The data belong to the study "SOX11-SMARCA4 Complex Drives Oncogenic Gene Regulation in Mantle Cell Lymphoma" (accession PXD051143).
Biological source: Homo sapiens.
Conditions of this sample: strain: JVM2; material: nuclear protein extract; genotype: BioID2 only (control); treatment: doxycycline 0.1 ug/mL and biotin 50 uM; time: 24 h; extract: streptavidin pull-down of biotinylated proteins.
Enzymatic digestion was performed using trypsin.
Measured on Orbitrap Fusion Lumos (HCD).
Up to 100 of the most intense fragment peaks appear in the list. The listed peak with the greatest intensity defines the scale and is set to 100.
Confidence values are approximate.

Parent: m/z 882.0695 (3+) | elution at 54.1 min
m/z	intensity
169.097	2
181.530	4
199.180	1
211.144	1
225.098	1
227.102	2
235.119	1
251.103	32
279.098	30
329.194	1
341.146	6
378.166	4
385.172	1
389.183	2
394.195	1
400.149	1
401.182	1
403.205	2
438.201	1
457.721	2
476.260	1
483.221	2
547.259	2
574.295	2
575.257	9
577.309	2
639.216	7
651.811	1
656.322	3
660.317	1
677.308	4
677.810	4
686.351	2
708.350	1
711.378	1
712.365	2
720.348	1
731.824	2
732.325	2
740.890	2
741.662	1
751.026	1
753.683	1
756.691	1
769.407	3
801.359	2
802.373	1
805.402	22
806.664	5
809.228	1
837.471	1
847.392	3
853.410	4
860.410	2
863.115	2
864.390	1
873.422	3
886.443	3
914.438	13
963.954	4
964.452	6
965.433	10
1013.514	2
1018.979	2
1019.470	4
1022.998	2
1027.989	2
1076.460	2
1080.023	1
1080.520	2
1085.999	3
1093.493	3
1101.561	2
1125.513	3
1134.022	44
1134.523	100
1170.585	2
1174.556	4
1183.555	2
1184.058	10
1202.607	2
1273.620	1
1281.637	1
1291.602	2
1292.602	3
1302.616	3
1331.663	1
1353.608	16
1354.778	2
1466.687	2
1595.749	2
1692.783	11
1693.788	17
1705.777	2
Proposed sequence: DYVPDQPHPEIPYQC[Carbamidomethyl]PMTFGPR
Certainty: 0.99
Other contenders: nothing close
Modifications: carbamidomethylation on C15 | Molecular formula: C119H170N30O35S2 | Calculated mass: 2643.1886 Da | Mass error: -0.7 ppm | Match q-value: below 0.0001
Ion assignments: {"y19++ isotope": 1134.523, "y19++": 1134.022, "a2": 251.103, "b2": 279.098, "y7": 805.402, "y14 isotope": 1693.788, "y11": 1353.608, "y14": 1692.783, "y8": 965.433, "int(PDQPH)": 575.257, "y16++ isotope": 964.452, "int(PDQ)": 341.146, "y11++ isotope": 677.810, "y11++": 677.308, "y16++": 963.954, "b3": 378.166, "y20-H2O++": 1174.556, "y17-NH3++": 1019.470, "y9": 1093.493, "b11 isotope": 1292.602, "y19-NH3++": 1125.513, "y9-NH3": 1076.460, "y7++": 403.205, "y5": 577.309, "y17++": 1027.989, "b11": 1291.602, "int(PE)": 227.102, "y17-H2O++": 1018.979, "y20++": 1183.555, "y8++": 483.221, "int(PHPEI)": 574.295, "y13": 1595.749, "y12": 1466.687, "int(PYQ)": 389.183, "int(PH)": 235.119, "y4": 476.260, "int(PDQP)": 438.201, "y6": 708.350, "y3": 329.194, "int(IP)": 211.144}